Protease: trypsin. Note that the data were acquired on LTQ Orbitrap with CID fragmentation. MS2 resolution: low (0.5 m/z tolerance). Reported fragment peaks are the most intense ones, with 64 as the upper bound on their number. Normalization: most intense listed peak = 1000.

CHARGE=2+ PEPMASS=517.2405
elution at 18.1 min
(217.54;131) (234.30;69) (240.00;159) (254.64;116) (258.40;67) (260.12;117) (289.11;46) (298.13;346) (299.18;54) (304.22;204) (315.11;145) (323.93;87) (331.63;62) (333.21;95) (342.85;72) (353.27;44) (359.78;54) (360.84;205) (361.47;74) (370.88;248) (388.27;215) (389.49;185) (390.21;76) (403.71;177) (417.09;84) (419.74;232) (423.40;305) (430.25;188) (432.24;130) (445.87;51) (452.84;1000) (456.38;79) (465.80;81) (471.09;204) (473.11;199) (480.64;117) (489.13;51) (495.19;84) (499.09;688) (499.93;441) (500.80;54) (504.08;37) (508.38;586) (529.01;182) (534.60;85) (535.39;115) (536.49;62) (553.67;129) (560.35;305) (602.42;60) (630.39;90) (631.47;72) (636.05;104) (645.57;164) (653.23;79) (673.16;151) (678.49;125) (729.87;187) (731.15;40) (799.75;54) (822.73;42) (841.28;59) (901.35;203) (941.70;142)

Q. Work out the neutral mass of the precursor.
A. First m/z − 1.00728, then × 2: 1032.466 Da.

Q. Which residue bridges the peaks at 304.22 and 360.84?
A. Delta = 56.62; match: glycine (G) (residue mass 57.02).

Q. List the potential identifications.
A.
#1 [Gln->pyro-Glu]-QFTNQAGER (very likely)

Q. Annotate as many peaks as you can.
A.
* 452.84 = y8-H2O++
* 508.38 = precursor-H2O++
* 560.35 = y5+
* 388.27 = y7++
* 360.84 = y3+
* 304.22 = y2+
* 673.16 = b6+
* 432.24 = y4+
* 841.28 = b8-H2O+

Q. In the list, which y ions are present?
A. y2, y3, y4, y5 and y7.